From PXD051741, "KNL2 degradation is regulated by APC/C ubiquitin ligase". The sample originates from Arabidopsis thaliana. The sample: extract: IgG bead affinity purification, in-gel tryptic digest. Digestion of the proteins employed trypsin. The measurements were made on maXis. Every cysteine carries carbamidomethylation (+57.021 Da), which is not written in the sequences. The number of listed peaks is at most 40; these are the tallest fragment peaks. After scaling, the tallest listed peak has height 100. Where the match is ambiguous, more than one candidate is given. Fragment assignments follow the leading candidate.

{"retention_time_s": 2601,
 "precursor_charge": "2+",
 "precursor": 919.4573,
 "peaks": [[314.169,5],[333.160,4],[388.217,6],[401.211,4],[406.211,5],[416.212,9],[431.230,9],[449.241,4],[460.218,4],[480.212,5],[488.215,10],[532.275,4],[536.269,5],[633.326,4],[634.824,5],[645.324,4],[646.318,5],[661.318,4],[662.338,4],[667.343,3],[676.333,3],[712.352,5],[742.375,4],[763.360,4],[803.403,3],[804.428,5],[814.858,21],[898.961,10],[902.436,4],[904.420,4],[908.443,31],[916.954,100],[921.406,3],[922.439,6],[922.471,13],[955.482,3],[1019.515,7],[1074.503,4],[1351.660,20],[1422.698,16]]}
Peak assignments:
406.211,y4
1422.698,y14
416.212,b4
388.217,a4
Best candidate: STNLPFSQQSAATVAMGK (0.60)
Observed mass: 1836.900 Da